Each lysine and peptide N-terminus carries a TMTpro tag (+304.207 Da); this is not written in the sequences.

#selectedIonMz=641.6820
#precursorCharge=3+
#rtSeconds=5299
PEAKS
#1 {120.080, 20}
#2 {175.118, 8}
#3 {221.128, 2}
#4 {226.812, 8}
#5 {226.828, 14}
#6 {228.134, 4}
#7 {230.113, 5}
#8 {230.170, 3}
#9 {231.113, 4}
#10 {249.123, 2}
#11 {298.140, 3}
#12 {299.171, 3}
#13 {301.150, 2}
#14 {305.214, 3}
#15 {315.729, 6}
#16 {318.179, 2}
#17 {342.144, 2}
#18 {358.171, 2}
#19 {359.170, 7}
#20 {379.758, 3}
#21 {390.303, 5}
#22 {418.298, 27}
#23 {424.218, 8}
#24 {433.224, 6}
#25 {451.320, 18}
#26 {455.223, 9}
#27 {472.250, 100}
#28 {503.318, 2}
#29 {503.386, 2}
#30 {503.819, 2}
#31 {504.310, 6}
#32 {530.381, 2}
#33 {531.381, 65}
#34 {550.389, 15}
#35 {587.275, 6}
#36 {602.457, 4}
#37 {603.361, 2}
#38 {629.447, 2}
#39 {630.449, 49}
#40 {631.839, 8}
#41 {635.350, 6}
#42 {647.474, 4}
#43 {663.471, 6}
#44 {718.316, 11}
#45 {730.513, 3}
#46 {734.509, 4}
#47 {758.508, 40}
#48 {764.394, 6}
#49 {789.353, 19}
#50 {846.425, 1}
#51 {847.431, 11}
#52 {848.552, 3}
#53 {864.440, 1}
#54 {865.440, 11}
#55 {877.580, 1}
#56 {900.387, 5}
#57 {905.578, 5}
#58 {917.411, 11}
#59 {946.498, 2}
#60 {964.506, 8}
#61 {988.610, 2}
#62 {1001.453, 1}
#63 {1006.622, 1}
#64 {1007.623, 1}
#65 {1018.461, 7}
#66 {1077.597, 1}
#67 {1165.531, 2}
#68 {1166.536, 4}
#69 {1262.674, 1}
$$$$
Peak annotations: {"175.118": "y1 +R", "472.250": "y4 +PAE", "587.275": "y5 +D", "718.316": "y6 +M", "789.353": "y7 +A", "917.411": "y8 +Q", "1018.461": "y9 +T", "1165.531": "y10 +F", "418.298": "b1 +L", "531.381": "b2 +L", "630.449": "b3 +V", "758.508": "b4 +Q", "905.578": "b5 +F", "1006.622": "b6 +T", "358.171": "y3-NH3", "455.223": "y4-NH3", "900.387": "y8-NH3", "988.610": "b6-H2O", "390.303": "a1", "503.386": "a2", "602.457": "a3", "730.513": "a4", "877.580": "a5", "221.128": "int(FT-CO)", "228.134": "int(VQ)", "230.113": "int(TQ)", "231.113": "int(FT-H2O)", "249.123": "int(FT)", "298.140": "int(PAE)", "301.150": "int(TQA)", "120.080": "immonium F", "305.214": "whole tag", "1007.623": "b6 M+1", "1166.536": "y10 M+1"}
Proposed sequence: LLVQFTQAMDPAER [99%]
Mods: only the fixed ones
Molecular formula: C79[13C]7H140N20[15N]2O25S
Bond coverage: 11 of 13
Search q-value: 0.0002
Protein match: DUF4423 domain-containing protein (Bd3700, Q6MH58)
Position in protein: 110-123
Protein's organism: Bdellovibrio bacteriovorus
Residues whose order the peaks leave open: P11-E13
Another precursor seems to contribute: QAMETVINALVK/3 at m/z 642.38, with y1 451.320, b2 504.310, y2 550.389, b3 635.350, y3 663.471, y4 734.509, b4 764.394, y5 848.552, b5 865.440, b6 964.506, b7 1077.597, b9 1262.674

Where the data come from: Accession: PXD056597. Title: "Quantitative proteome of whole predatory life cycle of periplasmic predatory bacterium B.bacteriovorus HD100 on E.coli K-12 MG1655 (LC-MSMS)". The sample originates from Bdellovibrio bacteriovorus HD100. Recorded for this sample: strain: HD100 and K-12 MG1655; material: cell pellet; genotype: wild type; medium: Ca/HEPES buffer. Protein cleavage by trypsin. Acquisition instrument: Orbitrap Fusion Lumos.